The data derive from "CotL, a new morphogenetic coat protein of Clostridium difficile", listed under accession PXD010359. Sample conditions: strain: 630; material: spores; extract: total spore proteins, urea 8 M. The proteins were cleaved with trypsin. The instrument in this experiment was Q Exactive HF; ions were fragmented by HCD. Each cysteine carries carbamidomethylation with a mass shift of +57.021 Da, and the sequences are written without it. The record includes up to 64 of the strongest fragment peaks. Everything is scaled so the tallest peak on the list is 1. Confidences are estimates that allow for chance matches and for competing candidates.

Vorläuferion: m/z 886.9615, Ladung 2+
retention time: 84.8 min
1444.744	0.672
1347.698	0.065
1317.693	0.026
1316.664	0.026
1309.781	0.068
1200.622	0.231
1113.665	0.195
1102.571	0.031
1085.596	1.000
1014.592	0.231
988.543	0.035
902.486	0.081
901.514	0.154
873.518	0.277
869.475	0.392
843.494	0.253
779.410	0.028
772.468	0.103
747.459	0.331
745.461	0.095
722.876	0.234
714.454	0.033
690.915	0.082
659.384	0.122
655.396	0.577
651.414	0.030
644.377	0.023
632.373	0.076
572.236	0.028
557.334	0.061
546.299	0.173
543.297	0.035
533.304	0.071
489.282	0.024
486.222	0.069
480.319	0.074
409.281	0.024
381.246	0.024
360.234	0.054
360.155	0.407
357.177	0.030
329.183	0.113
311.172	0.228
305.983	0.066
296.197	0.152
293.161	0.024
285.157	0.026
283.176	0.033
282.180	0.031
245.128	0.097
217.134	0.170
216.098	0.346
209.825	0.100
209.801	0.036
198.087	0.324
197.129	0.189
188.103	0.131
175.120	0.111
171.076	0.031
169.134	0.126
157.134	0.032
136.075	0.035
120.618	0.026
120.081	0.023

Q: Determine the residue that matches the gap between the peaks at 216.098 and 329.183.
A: The gap amounts to 113.085; the matching residue is leucine or isoleucine (L/I) at residue mass 113.084.

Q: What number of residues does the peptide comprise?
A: Peptide length = 17 residues.

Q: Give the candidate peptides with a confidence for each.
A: {"NTIPFDPN(deam)GALVTSGIR": "confident"}

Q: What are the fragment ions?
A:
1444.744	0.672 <y14>
1347.698	0.065 <y13>
1317.693	0.026 <unassigned>
1316.664	0.026 <unassigned>
1309.781	0.068 <unassigned>
1200.622	0.231 <y12>
1113.665	0.195 <unassigned>
1102.571	0.031 <unassigned>
1085.596	1.000 <y11>
1014.592	0.231 <unassigned>
988.543	0.035 <y10>
902.486	0.081 <unassigned>
901.514	0.154 <unassigned>
873.518	0.277 <y9>
869.475	0.392 <unassigned>
843.494	0.253 <unassigned>
779.410	0.028 <y15^2+>
772.468	0.103 <unassigned>
747.459	0.331 <unassigned>
745.461	0.095 <y7>
722.876	0.234 <y14^2+>
714.454	0.033 <unassigned>
690.915	0.082 <unassigned>
659.384	0.122 <unassigned>
655.396	0.577 <unassigned>
651.414	0.030 <unassigned>
644.377	0.023 <unassigned>
632.373	0.076 <y6>
572.236	0.028 <internal PFDPN(deam)>
557.334	0.061 <unassigned>
546.299	0.173 <unassigned>
543.297	0.035 <y11^2+>
533.304	0.071 <y5>
489.282	0.024 <unassigned>
486.222	0.069 <unassigned>
480.319	0.074 <unassigned>
409.281	0.024 <unassigned>
381.246	0.024 <unassigned>
360.234	0.054 <unassigned>
360.155	0.407 <internal PFD>
357.177	0.030 <internal N(deam)GAL>
329.183	0.113 <b3>
311.172	0.228 <b3-H2O>
305.983	0.066 <unassigned>
296.197	0.152 <unassigned>
293.161	0.024 <unassigned>
285.157	0.026 <unassigned>
283.176	0.033 <unassigned>
282.180	0.031 <unassigned>
245.128	0.097 <internal PF>
217.134	0.170 <internal PF-CO>
216.098	0.346 <b2>
209.825	0.100 <unassigned>
209.801	0.036 <unassigned>
198.087	0.324 <b2-H2O>
197.129	0.189 <unassigned>
188.103	0.131 <a2>
175.120	0.111 <y1>
171.076	0.031 <unassigned>
169.134	0.126 <unassigned>
157.134	0.032 <unassigned>
136.075	0.035 <unassigned>
120.618	0.026 <unassigned>
120.081	0.023 <imm F>

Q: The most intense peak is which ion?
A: m/z 1085.596 is identified as y11, representing the last 11 residues (PNGALVTSGIR), charge 1+.

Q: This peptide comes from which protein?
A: Serine hydroxymethyltransferase (glyA, Q183G0), residues 342 to 358.

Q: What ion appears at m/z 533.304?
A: The ion observed at m/z 533.304 is y5. It represents the last 5 residues (TSGIR), charge 1+.

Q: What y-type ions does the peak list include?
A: y1, y5, y6, y7, y9, y10, y11, y12, y13, y14 and y15.